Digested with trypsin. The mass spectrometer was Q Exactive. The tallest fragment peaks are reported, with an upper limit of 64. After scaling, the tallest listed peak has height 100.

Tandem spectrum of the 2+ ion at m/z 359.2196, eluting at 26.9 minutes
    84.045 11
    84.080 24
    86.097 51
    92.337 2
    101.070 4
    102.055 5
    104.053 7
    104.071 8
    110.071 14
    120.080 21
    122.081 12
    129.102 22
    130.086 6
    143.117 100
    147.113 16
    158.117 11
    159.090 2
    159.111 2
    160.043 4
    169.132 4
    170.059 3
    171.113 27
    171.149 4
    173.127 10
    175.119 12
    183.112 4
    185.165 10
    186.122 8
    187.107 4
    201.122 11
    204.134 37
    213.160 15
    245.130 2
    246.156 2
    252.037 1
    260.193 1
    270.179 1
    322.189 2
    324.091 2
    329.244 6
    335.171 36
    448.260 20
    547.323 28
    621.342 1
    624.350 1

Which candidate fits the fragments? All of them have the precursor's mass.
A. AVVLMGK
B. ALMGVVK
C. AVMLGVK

Final answer: A, AVVLMGK. Count of matched b and y ions: 7 for A, 1 for B and 3 for C.

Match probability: 0.99
Assignments:
143.117,a_2
86.097,immonium L/I
204.134,y_2
335.171,y_3
547.323,y_5
171.113,b_2
84.080,immonium K-NH3
129.102,y_1-H2O
448.260,y_4
147.113,y_1
213.160,internal VL
185.165,internal VL-CO
186.122,y_2-H2O
104.053,immonium M
130.086,y_1-NH3
187.107,y_2-NH3
245.130,internal LM
270.179,b_3